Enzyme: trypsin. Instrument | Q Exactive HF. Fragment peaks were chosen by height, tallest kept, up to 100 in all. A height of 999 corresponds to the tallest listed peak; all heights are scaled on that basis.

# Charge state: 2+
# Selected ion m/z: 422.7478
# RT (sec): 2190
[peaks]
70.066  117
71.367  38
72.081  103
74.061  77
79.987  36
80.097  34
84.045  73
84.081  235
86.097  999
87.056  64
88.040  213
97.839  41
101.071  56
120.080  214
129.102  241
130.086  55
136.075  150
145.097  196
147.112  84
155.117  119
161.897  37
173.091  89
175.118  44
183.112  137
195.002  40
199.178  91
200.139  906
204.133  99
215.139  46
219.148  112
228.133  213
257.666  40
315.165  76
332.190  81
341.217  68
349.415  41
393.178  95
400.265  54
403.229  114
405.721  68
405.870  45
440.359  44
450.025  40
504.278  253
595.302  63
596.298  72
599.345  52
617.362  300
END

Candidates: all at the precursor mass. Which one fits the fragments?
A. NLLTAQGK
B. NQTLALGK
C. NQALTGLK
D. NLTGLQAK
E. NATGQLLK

A. Counting the matched b and y ions gives 8 for A, 2 for B, 1 for C, 3 for D and 1 for E.

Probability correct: 0.99
Fragment matches:
imm. L/I: 86.097
a(2): 200.139
y(6): 617.362
y(5): 504.278
y(1)-H2O: 129.102
imm. K-NH3: 84.081
b(2): 228.133
internal-TA-CO: 145.097
y(4): 403.229
y(2): 204.133
internal-TA: 173.091
y(1): 147.112
y(3): 332.190
imm. T: 74.061
y(3)-NH3: 315.165
imm. Q-NH3: 84.045
b(3): 341.217
a(1): 87.056
imm. Q: 101.071
y(1)-NH3: 130.086
y(6)-H2O: 599.345
internal-LT: 215.139